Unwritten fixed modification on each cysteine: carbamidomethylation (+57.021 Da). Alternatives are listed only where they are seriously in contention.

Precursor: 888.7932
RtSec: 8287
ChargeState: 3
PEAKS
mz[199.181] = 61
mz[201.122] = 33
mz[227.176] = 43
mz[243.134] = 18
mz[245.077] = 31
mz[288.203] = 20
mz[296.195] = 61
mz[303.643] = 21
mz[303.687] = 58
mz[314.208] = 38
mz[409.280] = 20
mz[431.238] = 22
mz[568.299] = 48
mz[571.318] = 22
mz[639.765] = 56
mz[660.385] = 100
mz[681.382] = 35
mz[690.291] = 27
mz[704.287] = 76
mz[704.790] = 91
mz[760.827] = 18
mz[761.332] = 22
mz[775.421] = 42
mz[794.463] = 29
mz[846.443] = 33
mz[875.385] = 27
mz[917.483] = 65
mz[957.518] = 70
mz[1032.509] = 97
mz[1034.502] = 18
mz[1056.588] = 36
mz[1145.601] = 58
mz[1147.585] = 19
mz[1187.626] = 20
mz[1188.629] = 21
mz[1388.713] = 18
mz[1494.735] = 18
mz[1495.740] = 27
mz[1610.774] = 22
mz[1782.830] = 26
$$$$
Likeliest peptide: LISIIDEVTADGSYMVYIIHANAR
P(correct): 0.90
Modified residues: none; Calculated monoisotopic mass: 2663.3629 Da; Intensity explained: 35%; Protein: DegV family protein (IGS65_003665, A0AAX1K4C3); Position in protein: 213-236; Species: Streptococcus mutans; Residues the ladder does not order: I4-D11, G12-Y14, A21-R24
Matched peaks: 431.238 [y4]; 568.299 [y5 +H]; 681.382 [y6 +I]; 794.463 [y7 +I]; 957.518 [y8 +Y]; 1056.588 [y9 +V]; 1187.626 [y10 +M]; 1494.735 [y13 +GSY]; 227.176 [b2 +LI]; 314.208 [b3 +S]; 296.195 [b3-H2O]; 409.280 [b4-H2O]; 199.181 [a2]; 1188.629 [y10 iso1]; 1495.740 [y13 iso1]

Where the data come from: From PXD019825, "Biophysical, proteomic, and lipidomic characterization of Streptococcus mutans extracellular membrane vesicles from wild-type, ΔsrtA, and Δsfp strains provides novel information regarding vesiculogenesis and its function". The sample originates from Streptococcus mutans serotype C. Sample conditions: material: cytoplasmic membrane; medium: Terleckyj defined medium; genotype: wild type. The protease used was trypsin. MS used: Q Exactive HF.